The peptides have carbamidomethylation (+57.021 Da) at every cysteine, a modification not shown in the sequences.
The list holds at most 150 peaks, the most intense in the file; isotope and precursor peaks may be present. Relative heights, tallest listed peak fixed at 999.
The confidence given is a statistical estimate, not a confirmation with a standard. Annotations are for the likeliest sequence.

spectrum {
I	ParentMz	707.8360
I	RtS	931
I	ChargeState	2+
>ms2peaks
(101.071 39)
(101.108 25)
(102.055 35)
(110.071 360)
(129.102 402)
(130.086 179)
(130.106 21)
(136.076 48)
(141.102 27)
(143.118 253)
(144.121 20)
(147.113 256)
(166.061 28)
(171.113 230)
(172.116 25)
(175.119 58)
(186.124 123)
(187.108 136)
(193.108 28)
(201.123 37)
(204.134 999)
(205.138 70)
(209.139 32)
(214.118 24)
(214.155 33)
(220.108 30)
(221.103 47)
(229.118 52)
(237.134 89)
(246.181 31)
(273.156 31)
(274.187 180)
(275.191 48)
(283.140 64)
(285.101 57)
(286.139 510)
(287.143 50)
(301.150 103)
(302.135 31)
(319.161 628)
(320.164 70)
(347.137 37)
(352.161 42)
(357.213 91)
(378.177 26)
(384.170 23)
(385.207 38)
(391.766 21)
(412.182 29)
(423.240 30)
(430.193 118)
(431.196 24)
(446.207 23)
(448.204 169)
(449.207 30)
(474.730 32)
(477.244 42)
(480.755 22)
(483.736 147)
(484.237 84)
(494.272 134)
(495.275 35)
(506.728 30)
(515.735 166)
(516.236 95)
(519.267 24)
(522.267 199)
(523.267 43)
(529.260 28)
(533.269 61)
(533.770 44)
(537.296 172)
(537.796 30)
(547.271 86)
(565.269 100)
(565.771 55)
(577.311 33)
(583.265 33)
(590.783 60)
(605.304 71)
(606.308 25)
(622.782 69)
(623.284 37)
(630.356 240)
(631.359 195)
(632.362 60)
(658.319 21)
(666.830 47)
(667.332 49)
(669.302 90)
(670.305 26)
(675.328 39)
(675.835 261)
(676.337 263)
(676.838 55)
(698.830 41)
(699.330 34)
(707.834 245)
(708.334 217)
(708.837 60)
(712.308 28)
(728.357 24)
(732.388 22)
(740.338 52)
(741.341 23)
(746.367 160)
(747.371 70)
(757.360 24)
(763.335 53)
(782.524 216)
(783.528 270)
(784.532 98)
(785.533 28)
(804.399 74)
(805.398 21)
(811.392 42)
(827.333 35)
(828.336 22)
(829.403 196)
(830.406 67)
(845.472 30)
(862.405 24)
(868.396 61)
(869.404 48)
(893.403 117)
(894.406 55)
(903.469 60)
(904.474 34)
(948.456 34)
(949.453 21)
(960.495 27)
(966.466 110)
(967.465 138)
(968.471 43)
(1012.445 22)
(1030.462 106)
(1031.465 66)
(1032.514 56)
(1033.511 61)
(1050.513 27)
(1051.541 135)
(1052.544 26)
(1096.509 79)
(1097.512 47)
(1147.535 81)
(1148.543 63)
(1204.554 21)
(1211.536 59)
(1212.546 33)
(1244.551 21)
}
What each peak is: 147.113 y1, 204.134 y2, 319.161 y3, 448.204 y4, 547.271 y5, 675.328 y6, 746.367 y7, 893.403 y8, 1030.462 y9, 515.735 y9^2, 565.269 y10^2, 1244.551 y11, 622.782 y11^2, 171.113 b2, 286.139 b3, 385.207 b4, 522.267 b5, 669.302 b6, 740.338 b7, 868.396 b8, 967.465 b9, 1096.509 b10, 1211.536 b11, 129.102 y1-H2O, 130.086 y1-NH3, 186.124 y2-H2O, 187.108 y2-NH3, 301.150 y3-H2O, 302.135 y3-NH3, 430.193 y4-H2O, 529.260 y5-H2O, 728.357 y7-H2O, 829.403 y8-CH4SO, 966.466 y9-CH4SO, 1012.445 y9-H2O, 483.736 y9-CH4SO^2, 506.728 y9-H2O^2, 533.269 y10-CH4SO^2, 590.783 y11-CH4SO^2, 605.304 b6-CH4SO, 676.337 b7-CH4SO, 804.399 b8-CH4SO, 903.469 b9-CH4SO, 1032.514 b10-CH4SO, 1147.535 b11-CH4SO, 1204.554 b12-CH4SO, 143.118 a2, 357.213 a4, 494.272 a5, 675.835 precursor-CH4SO^2, 698.830 precursor-H2O^2, 707.834 precursor^2, 201.123 int(LD-CO), 209.139 int(VH-CO), 229.118 int(LD), 237.134 int(VH), 285.101 int(HM(+15.99)), 347.137 int(M(+15.99)AQ), 352.161 int(DVH), 384.170 int(VHM(+15.99)), 446.207 int(M(+15.99)AQV), 101.071 Q immonium, 101.108 K immonium, 102.055 E immonium, 110.071 H immonium, 130.106 y1-H2O M+1, 144.121 a2 M+1, 172.116 b2 M+1, 205.138 y2 M+1, 287.143 b3 M+1, 320.164 y3 M+1, 431.196 y4-H2O M+1, 449.207 y4 M+1, 484.237 y9-CH4SO^2 M+1, 495.275 a5 M+1, 516.236 y9^2 M+1, 523.267 b5 M+1, 533.770 y10-CH4SO^2 M+1, 565.771 y10^2 M+1, 606.308 b6-CH4SO M+1, 623.284 y11^2 M+1, 670.305 b6 M+1, 699.330 precursor-H2O^2 M+1, 708.334 precursor^2 M+1, 708.837 precursor^2 M+2, 741.341 b7 M+1, 747.371 y7 M+1, 805.398 b8-CH4SO M+1, 830.406 y8-CH4SO M+1, 869.404 b8 M+1, 894.406 y8 M+1, 904.474 b9-CH4SO M+1, 968.471 b9 M+1, 1031.465 y9 M+1, 1033.511 b10-CH4SO M+1, 1097.512 b10 M+1, 1148.543 b11-CH4SO M+1, 1212.546 b11 M+1
Peptide matches: {"GLDVHM(+15.99)AQVEN(+0.98)GK": 0.99}
Modifications: oxidation on M6 and deamidation on N11; Molecular formula: C58H95N17O22S; Monoisotopic mass: 1413.6558 Da; Precursor mass error: +1.1 ppm; Explained intensity: 78%; Bond coverage: 11 of 12; Protein match: Coenzyme F420 hydrogenase subunit alpha (frhA, P19496); Protein's organism: Methanothermobacter thermautotrophicus; Neutral mass: 1413.657 Da; Residues whose order the peaks leave open: G1-L2

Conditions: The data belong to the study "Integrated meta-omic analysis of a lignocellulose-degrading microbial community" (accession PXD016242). Experimental condition: organism: SEM1b microbial consortium (Ruminiclostridium thermocellum, Coprothermobacter proteolyticus, Methanothermobacter thermautotrophicus and others); material: cells from culture; medium: spruce cellulose medium; time: 23 h. enzyme=trypsin. Data were collected with HCD fragmentation on Q Exactive.